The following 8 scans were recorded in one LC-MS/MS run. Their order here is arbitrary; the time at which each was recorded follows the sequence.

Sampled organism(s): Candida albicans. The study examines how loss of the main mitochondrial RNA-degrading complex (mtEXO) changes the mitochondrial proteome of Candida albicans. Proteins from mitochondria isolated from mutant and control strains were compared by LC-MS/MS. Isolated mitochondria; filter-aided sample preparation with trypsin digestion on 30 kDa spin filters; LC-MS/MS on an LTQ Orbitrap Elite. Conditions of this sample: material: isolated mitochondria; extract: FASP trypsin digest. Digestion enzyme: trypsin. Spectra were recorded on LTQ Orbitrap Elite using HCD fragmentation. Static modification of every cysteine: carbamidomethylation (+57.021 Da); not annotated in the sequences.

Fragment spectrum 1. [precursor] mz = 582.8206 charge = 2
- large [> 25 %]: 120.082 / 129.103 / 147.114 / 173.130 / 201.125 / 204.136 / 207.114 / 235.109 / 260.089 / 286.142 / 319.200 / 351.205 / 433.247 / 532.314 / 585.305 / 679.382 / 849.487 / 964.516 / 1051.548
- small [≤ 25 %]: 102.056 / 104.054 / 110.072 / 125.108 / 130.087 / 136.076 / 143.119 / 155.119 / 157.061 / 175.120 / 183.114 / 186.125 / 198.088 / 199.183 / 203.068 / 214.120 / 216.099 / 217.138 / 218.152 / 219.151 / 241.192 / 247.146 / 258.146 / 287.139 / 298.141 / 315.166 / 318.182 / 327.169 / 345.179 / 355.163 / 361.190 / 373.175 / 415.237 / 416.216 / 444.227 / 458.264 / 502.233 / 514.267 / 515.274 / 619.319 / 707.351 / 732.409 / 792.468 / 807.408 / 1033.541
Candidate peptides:
1. LSDGLFVNTAK (almost certain, 99%)
Explained peaks: 120.082 is imm. F; 129.103 is y1-H2O; 130.087 is y1-NH3; 147.114 is y1; 173.130 is a2; 183.114 is b2-H2O; 186.125 is internal-VN-CO; 198.088 is internal-NT-H2O; 201.125 is b2; 203.068 is internal-SD; 214.120 is internal-VN; 216.099 is internal-NT; 218.152 is y2; 219.151 is internal-FV-CO; 247.146 is internal-FV; 258.146 is y5-NH3^2; 260.089 is internal-SDG; 286.142 is internal-DGL; 287.139 is internal-NTA; 298.141 is b3-H2O; 315.166 is internal-VNT; 318.182 is internal-GLF; 319.200 is y3; 345.179 is a4; 355.163 is b4-H2O; 361.190 is internal-FVN; 373.175 is b4; 415.237 is y4-H2O; 416.216 is y4-NH3; 433.247 is y4; 532.314 is y5; 679.382 is y6; 792.468 is y7; 849.487 is y8; 964.516 is y9; 1033.541 is y10-H2O; 1051.548 is y10
Eluted at 68.9 min

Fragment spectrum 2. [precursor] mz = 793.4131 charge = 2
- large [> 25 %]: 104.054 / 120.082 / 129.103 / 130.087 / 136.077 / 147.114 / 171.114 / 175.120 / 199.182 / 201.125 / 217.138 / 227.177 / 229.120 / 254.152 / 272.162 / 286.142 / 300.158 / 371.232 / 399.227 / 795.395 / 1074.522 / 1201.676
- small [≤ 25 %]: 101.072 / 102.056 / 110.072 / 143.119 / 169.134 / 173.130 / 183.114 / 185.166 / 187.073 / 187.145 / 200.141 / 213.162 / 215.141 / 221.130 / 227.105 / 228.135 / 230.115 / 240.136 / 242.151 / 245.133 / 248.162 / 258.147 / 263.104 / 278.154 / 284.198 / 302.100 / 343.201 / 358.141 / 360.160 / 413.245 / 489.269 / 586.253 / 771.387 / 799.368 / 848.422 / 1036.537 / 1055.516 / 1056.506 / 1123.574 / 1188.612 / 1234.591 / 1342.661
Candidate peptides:
1. IGEVIPEMLDNVEK (almost certain, 99%)
Explained peaks: 102.056 is imm. E; 104.054 is imm. M; 129.103 is y1-H2O; 130.087 is y1-NH3; 143.119 is a2; 147.114 is y1; 171.114 is b2; 258.147 is y2-H2O; 272.162 is a3; 286.142 is internal-GEV; 300.158 is b3; 360.160 is internal-MLD; 371.232 is a4; 399.227 is b4; 489.269 is y4; 848.422 is y7; 1056.506 is y9-H2O; 1074.522 is y9
Eluted at 118.9 min

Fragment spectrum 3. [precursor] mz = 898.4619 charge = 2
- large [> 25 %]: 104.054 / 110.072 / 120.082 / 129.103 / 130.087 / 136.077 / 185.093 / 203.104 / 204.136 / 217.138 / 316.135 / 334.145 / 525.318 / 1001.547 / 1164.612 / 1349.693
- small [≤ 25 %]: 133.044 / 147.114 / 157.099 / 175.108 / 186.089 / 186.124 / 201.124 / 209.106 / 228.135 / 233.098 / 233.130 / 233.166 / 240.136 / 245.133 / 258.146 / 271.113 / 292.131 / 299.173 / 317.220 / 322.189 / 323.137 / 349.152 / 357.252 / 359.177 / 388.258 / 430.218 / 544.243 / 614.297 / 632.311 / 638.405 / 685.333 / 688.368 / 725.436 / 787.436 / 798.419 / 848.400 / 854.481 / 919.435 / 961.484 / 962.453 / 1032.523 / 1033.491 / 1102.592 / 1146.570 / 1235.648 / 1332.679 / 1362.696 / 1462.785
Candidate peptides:
1. TTMINAYFESLHAIGK (almost certain, 99%)
Explained peaks: 104.054 is imm. M; 110.072 is imm. H; 120.082 is imm. F; 129.103 is y1-H2O; 130.087 is y1-NH3; 136.077 is imm. Y; 147.114 is y1; 175.108 is a2; 185.093 is b2-H2O; 186.089 is internal-NA; 186.124 is y2-H2O; 201.124 is internal-SL; 203.104 is b2; 204.136 is y2; 209.106 is internal-HA; 217.138 is internal-MI-CO; 228.135 is internal-IN; 233.098 is internal-TM; 245.133 is internal-MI; 299.173 is internal-INA; 316.135 is b3-H2O; 317.220 is y3; 322.189 is internal-LHA; 334.145 is b3; 349.152 is internal-NAY; 359.177 is internal-MIN; 388.258 is y4; 430.218 is internal-MINA; 525.318 is y5; 544.243 is b5-NH3; 614.297 is b6-H2O; 632.311 is b6; 638.405 is y6; 725.436 is y7; 854.481 is y8; 1001.547 is y9; 1164.612 is y10; 1235.648 is y11; 1332.679 is y12-NH3; 1349.693 is y12; 1462.785 is y13
Eluted at 119.0 min

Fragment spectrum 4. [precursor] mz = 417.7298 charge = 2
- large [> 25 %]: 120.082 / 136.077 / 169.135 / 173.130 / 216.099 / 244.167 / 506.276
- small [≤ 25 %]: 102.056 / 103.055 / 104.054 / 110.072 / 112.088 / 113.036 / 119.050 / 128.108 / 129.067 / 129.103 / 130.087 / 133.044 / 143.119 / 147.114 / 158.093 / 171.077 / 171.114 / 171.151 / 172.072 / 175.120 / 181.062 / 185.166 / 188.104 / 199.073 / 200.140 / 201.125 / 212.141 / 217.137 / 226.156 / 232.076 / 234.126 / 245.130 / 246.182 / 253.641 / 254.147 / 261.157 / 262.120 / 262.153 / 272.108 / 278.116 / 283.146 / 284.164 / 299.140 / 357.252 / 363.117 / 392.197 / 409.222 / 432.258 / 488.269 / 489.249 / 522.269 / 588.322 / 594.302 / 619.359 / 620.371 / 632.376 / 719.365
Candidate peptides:
1. TNIPFSR (almost certain, 99%)
Explained peaks: 112.088 is imm. R-NH3; 120.082 is imm. F; 158.093 is y1-NH3; 175.120 is y1; 188.104 is a2; 199.073 is b2-NH3; 216.099 is b2; 245.130 is y4-NH3^2; 253.641 is y4^2; 262.153 is y2; 392.197 is y3-NH3; 409.222 is y3; 488.269 is y4-H2O; 489.249 is y4-NH3; 506.276 is y4; 619.359 is y5
Eluted at 48.6 min

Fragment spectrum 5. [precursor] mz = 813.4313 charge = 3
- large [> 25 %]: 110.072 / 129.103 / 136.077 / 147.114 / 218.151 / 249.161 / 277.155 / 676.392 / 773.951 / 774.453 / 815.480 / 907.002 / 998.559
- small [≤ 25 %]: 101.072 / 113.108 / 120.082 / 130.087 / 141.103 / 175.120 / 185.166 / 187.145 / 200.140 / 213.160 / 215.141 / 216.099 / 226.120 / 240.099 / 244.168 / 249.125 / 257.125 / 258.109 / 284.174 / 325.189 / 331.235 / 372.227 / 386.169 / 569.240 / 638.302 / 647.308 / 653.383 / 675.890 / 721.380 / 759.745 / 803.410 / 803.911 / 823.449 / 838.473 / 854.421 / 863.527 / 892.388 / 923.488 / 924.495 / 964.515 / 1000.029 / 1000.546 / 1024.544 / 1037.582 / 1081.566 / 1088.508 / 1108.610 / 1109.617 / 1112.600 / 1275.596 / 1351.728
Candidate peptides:
1. YLYADHEPVPQVYPLPQRPR (almost certain, 99%)
Explained peaks: 101.072 is imm. Q; 110.072 is imm. H; 136.077 is imm. Y; 175.120 is y1; 249.161 is a2; 277.155 is b2; 325.189 is internal-VPQ; 653.383 is y5; 675.890 is y11^2; 676.392 is y11^2 isotope; 721.380 is y18^3; 773.951 is y13^2; 774.453 is y13^2 isotope; 838.473 is y14^2; 863.527 is y7; 892.388 is b7; 907.002 is y15^2; 964.515 is y16^2; 1000.029 is y17^2; 1081.566 is y18^2; 1088.508 is b9
Eluted at 82.7 min

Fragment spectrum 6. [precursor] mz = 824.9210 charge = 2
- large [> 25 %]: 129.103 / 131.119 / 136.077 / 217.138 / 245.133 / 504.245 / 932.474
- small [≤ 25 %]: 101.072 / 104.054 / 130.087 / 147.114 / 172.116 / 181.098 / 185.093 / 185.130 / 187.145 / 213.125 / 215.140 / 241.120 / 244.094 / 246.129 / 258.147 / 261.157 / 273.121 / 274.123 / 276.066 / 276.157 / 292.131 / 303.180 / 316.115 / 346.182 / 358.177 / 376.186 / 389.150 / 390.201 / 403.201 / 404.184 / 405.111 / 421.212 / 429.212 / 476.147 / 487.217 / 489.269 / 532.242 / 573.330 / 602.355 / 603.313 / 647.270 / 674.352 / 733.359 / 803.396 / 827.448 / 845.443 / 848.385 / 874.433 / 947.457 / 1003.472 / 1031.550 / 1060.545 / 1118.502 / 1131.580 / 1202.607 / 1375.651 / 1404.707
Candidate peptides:
1. MITTGNVSGGEIIDNK (almost certain, 99%)
Explained peaks: 104.054 is imm. M; 129.103 is y1-H2O; 130.087 is y1-NH3; 147.114 is y1; 217.138 is a2; 244.094 is internal-GGE; 245.133 is b2; 261.157 is y2; 273.121 is internal-TGN; 346.182 is b3; 358.177 is y3-H2O; 376.186 is y3; 489.269 is y4; 602.355 is y5; 845.443 is y8; 932.474 is y9; 1031.550 is y10; 1202.607 is y12; 1404.707 is y14
Likely interfering peptide: LCDEALVDCPTVEK, 2+, precursor 824.89. Ions: 274.123 is b2; 276.157 is y2; 389.150 is b3; 573.330 is y5; 733.359 is y6; 848.385 is y7; 947.457 is y8; 1060.545 is y9; 1131.580 is y10; 1375.651 is y12
Eluted at 68.1 min

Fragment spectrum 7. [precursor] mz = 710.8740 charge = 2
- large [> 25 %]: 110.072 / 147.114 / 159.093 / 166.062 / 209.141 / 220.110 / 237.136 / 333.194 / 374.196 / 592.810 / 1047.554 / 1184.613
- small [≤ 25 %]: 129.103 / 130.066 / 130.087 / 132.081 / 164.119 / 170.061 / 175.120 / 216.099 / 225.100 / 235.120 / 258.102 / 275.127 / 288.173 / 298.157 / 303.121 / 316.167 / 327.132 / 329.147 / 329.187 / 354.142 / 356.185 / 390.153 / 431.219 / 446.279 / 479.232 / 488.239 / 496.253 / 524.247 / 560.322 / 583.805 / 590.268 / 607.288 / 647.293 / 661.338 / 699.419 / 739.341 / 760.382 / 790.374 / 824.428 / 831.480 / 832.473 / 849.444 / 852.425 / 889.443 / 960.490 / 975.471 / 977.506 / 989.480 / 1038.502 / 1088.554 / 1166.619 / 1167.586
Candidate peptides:
1. VHHSEGITNLWK (almost certain, 99%)
Explained peaks: 110.072 is imm. H; 129.103 is y1-H2O; 130.087 is y1-NH3; 147.114 is y1; 159.093 is imm. W; 209.141 is a2; 216.099 is internal-TN; 225.100 is internal-HS; 237.136 is b2; 275.127 is internal-HH; 316.167 is y2-NH3; 329.187 is internal-ITN; 333.194 is y2; 354.142 is internal-HSE; 356.185 is b3-H2O; 374.196 is b3; 431.219 is b8^2; 446.279 is y3; 479.232 is b9-H2O^2; 488.239 is b9^2; 560.322 is y4; 583.805 is y10-H2O^2; 590.268 is b5; 592.810 is y10^2; 647.293 is b6; 661.338 is y11^2; 760.382 is b7; 831.480 is y7; 975.471 is b9; 1047.554 is y9; 1088.554 is b10; 1167.586 is y10-NH3; 1184.613 is y10
Eluted at 50.1 min

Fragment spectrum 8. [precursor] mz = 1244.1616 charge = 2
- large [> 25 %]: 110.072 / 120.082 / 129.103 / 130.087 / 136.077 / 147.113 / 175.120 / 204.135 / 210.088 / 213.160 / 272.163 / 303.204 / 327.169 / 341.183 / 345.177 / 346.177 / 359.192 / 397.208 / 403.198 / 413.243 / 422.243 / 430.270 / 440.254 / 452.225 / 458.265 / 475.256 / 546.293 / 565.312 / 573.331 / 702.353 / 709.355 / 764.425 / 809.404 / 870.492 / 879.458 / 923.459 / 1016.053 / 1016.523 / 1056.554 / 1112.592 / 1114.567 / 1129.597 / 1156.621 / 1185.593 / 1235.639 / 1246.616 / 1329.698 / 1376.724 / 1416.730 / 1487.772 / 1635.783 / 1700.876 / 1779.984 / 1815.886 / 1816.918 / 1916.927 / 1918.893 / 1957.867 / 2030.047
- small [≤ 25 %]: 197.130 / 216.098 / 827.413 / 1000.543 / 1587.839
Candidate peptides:
1. LGSTVLTDNVASSIIHGIYAGDVGK (almost certain, 99%)
Explained peaks: 110.072 is imm. H; 129.103 is y1-H2O; 130.087 is y1-NH3; 136.077 is imm. Y; 147.113 is y1; 204.135 is y2; 213.160 is internal-VL; 303.204 is y3; 341.183 is b4-H2O; 345.177 is internal-GSTV; 359.192 is b4; 430.270 is a5; 440.254 is b5-H2O; 458.265 is b5; 475.256 is y5; 546.293 is y6; 709.355 is y7; 879.458 is y9; 1000.543 is b10; 1016.523 is y10; 1056.554 is y21-NH3^2; 1112.592 is y11-NH3; 1129.597 is y11; 1235.639 is prec-NH3^2; 1329.698 is y13; 1416.730 is y14; 1487.772 is y15; 1700.876 is y17; 2030.047 is y20
Eluted at 145.8 min